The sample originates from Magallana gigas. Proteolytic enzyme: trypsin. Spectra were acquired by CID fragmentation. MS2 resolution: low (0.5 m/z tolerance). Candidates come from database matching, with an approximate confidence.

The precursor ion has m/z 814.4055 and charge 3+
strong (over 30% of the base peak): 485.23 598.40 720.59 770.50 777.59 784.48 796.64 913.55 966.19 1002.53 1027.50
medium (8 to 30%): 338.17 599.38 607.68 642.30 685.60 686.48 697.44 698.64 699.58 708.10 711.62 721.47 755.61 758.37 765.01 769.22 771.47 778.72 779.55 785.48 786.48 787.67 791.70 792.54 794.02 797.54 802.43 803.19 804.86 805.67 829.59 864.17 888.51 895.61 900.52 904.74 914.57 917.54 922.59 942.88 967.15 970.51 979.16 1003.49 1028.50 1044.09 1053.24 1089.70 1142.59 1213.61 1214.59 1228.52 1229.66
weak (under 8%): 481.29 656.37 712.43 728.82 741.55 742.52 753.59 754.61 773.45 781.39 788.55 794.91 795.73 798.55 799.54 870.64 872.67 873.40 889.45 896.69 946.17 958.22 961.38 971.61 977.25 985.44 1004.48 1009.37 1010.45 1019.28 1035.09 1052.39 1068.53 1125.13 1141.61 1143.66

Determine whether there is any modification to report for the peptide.
No reportable modification.

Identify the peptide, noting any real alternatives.
TKTVEDTINPEWNESVIFYR
Estimated probability: 0.99

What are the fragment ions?
720.59 y(11)++, 784.48 y(6), 1002.53 b(9), 598.40 y(4), 913.55 y(7), 777.59 y(12)++, 1027.50 y(8), 485.23 y(3), 1003.49 b(9) isotope, 922.59 b(16)++, 1028.50 y(8) isotope, 888.51 b(8), 979.16 b(17)++, 1213.61 y(9), 708.10 b(12)++, 914.57 y(7) isotope, 785.48 y(6) isotope, 697.44 y(5), 599.38 y(4) isotope, 829.59 b(14)++, 1214.59 y(9) isotope, 765.01 b(13)++, 758.37 b(7)-NH3, 338.17 y(2), 889.45 b(8) isotope, 656.37 b(6)-H2O

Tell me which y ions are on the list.
y2, y3, y4, y5, y6, y7, y8, y9, y11 and y12.